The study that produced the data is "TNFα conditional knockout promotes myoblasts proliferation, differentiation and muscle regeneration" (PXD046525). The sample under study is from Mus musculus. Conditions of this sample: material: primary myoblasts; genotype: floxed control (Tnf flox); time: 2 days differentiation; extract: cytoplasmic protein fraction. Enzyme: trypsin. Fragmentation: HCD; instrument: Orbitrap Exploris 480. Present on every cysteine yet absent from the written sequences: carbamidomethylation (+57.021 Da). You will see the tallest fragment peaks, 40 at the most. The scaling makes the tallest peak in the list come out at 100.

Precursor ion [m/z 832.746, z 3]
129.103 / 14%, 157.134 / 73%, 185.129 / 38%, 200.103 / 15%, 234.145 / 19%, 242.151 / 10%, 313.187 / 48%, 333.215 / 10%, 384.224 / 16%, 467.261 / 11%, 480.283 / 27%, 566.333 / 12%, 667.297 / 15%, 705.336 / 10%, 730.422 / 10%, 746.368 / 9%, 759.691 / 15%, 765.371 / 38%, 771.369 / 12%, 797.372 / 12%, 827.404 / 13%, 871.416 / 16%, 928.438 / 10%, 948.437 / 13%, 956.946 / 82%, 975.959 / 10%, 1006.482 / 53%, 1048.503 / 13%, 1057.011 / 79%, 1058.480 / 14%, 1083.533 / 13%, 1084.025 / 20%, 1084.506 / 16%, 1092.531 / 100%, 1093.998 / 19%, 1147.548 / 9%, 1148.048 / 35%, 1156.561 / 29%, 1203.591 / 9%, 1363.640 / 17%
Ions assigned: y1-18 (129.103), a2 (157.134), b2 (185.129), internal QA (200.103), y2 (234.145), internal LQ (242.151), b3 (313.187), y3 (333.215), b4 (384.224), b5-18 (467.261), y4 (480.283), b6-18 (566.333), y6 (730.422), y12^2+ (746.368), y20^3+ (771.369), y14^2+ (871.416), y15^2+ (928.438), y16-17^2+ (948.437), y16^2+ (956.946), y17^2+ (1006.482), y18-17^2+ (1048.503), y18^2+ (1057.011), y19-18^2+ (1083.533), y19-17^2+ (1084.025), y19^2+ (1092.531), y20-18^2+ (1147.548), y20-17^2+ (1148.048), y20^2+ (1156.561), y10 (1203.591), y11 (1363.640)
Peptide: ALQATVGNSYKCNTEEHIFVSK, probability 99%
Bond coverage: 14 of 21
Taxon: Mus musculus
Observed mass: 2495.216 Da